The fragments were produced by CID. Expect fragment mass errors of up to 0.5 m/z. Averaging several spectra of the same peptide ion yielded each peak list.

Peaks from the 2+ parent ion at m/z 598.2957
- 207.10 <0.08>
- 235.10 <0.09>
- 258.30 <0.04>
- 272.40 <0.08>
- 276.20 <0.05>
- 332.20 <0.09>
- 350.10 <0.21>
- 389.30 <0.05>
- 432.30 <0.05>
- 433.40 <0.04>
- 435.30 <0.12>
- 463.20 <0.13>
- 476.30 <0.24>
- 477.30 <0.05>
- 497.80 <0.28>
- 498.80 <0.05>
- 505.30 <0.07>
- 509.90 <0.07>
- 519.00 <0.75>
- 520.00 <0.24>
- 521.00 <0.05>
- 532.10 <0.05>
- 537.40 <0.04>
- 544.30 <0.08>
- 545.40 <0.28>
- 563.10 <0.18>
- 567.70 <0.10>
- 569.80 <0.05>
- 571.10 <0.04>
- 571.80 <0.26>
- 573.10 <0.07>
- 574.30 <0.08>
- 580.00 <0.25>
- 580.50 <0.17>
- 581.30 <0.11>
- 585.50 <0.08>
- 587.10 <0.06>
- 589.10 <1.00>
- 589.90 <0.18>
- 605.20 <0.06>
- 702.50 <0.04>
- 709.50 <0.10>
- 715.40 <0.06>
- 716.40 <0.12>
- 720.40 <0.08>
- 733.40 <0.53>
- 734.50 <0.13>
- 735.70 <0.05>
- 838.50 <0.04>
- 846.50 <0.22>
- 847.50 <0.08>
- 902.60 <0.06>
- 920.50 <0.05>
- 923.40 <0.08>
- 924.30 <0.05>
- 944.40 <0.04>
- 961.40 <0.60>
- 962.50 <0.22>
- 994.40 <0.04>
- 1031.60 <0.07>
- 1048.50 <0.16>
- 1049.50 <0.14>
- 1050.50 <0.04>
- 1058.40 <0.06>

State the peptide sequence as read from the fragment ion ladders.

Charge 2+ and m/z 598.2957 put the neutral mass of the precursor at 1194.577 Da.

In the y series, reading runs from the C-terminus and begins at water plus a proton (19.018):
y2 276.20: +257.18 = a mass that would fit A + W, or E + K/Q, or R + T
y3 389.30: +113.10 = L/I
y4 476.30: +87.00 = S
y6 733.40: +257.10 = a mass that would fit A + W, or E + K/Q, or R + T
y7 846.50: +113.10 = L/I
y8 961.40: +114.90 = D
y9 1048.50: +87.10 = S
MH+ minus the last y ion: 147.08 = F

Stepping through the b ions from the N-terminus, beginning from a proton (1.007):
b 235.10: +234.09 = a gap (residues unknown)
b 350.10: +115.00 = D
b 463.20: +113.10 = L/I
b 720.40: +257.20 = a mass that would fit A + W, or E + K/Q, or R + T
b 920.50: +200.10 = a mass that would fit A + E, or C + P, or L/I + S, or T + V
b 1049.50: +129.00 = E
The gap from the last b ion to the whole peptide (MH+, less water) is 128.07, which corresponds to K/Q

Sequence with mass gaps: FSDL<257.20>SLE(K/Q). L = Leu or Ile.

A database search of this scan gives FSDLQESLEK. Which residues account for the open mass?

QE accounts for the 257.20 gap (calc. 257.101).
Calculated mass 1194.577 Da; observed 1194.577 Da.

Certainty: very high, 99%
Fragment annotation: {"207.10": "a2", "235.10": "b2", "276.20": "y2", "332.20": "b3-H2O", "350.10": "b3", "389.30": "y3", "435.30": "a4", "463.20": "b4", "476.30": "y4", "477.30": "y4+i", "574.30": "b5-NH3", "589.10": "p-H2O(2+)", "715.40": "y6-H2O", "716.40": "y6-NH3", "720.40": "b6", "733.40": "y6", "734.50": "y6+i", "846.50": "y7", "847.50": "y7+i", "920.50": "b8", "944.40": "y8-NH3", "961.40": "y8", "962.50": "y8+i", "1048.50": "y9", "1049.50": "b9", "1050.50": "b9+i"}